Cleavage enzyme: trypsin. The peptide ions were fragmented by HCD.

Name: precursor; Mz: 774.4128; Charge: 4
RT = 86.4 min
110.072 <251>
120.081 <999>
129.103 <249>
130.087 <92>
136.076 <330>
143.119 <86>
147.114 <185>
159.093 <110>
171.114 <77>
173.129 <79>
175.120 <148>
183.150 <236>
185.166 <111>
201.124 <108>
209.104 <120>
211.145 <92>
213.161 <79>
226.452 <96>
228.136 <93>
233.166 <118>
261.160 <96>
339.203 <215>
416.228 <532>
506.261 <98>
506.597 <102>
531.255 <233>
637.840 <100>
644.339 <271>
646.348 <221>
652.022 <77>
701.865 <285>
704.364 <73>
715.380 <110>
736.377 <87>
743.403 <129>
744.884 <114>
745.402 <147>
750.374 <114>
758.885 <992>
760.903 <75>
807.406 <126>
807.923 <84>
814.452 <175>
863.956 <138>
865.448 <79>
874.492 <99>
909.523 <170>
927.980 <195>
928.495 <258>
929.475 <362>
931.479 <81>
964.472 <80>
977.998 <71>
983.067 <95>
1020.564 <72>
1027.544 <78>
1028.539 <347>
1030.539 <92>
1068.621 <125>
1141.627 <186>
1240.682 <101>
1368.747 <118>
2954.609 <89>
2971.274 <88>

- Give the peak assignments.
  175.120 [y(1)], 416.228 [y(4)], 531.255 [y(5)], 644.339 [y(6)], 743.403 [y(7)], 814.452 [y(8)], 929.475 [y(9)], 1028.539 [y(10)], 1141.627 [y(11)], 1240.682 [y(12)], 1368.747 [y(13)], 209.104 [b(2)], 637.840 [b(11)++], 701.865 [b(12)++], 758.885 [b(13)++], 506.261 [b(13)+++], 807.406 [b(14)++], 863.956 [b(15)++], 927.980 [b(16)++], 652.022 [b(17)+++], 750.374 [b(13)-NH3++], 143.119 [internal AV-CO], 171.114 [internal AV], 183.150 [internal PI-CO], 185.166 [internal VI-CO], 211.145 [internal PI], 213.161 [internal VI], 228.136 [internal QV], 339.203 [internal PIQ], 110.072 [imm H], 506.597 [b(13)+++ iso1]

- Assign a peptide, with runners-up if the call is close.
  HAMEIIHLLTDQNPIQVIVDAVIN(+0.98)SGPR - high, 99%

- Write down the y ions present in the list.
  y1, y4, y5, y6, y7, y8, y9, y10, y11, y12 and y13.

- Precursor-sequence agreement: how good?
  A theoretical m/z of 774.4143 puts the error at -1.9 ppm.